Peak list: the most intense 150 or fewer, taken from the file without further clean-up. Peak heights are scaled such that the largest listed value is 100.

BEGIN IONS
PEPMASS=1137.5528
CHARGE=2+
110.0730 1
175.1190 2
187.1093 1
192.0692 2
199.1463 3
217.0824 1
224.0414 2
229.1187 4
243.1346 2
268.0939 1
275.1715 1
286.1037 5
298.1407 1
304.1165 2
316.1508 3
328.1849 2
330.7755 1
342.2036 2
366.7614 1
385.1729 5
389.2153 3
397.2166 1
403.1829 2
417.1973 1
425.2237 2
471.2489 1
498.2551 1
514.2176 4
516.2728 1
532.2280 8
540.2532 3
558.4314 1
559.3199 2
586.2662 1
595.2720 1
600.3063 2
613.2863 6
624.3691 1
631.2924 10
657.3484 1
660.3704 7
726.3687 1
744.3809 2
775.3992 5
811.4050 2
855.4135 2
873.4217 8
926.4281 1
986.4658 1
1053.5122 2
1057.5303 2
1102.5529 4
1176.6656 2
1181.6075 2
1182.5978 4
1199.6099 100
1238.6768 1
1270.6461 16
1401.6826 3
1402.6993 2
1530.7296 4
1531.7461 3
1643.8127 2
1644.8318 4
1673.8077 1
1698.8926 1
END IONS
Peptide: DTSVEVIEMAPPMVDTGLNQK, 0.99
Elemental formula: C96H160N24O35S2
Mass error: -0.4 ppm
Intensity explained: 84%
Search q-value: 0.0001
Source protein: Uncharacterized oxidoreductase DltE (dltE, P39577)
Position in protein: 172-192
Neutral mass: 2273.091 Da
Order not fixed by the main ion series: D1-T2, P12-V14, G17-L18, Q20-K21
Fragment ions: int(SV) 187.1093; b2 217.0824; int(VE) 229.1187; int(IE) 243.1346; y2 275.1715; b3-H2O 286.1037; int(SVE-H2O) 298.1407; b3 304.1165; int(SVE) 316.1508; int(VEV) 328.1849; int(EVI) 342.2036; b4-H2O 385.1729; y3 389.2153; b4 403.1829; int(TSVE) 417.1973; int(PPMV) 425.2237; int(EVIE) 471.2489; b5-H2O 514.2176; b5 532.2280; int(PPMVD) 540.2532; y5 559.3199; y11++ 600.3063; b6-H2O 613.2863; b6 631.2924; y6 660.3704; b7-H2O 726.3687; b7 744.3809; y7 775.3992; b8-H2O 855.4135; b8 873.4217; y10 1102.5529; y11-H2O 1181.6075; y11 1199.6099; y12 1270.6461; y13 1401.6826; y14 1530.7296; y14 13C 1531.7461; y15 1643.8127

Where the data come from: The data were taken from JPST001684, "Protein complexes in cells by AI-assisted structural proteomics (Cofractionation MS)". Source species: Bacillus subtilis subsp. subtilis str. 168. Sample conditions: strain: 168. Digestion of the proteins employed trypsin. The instrument used was Q Exactive.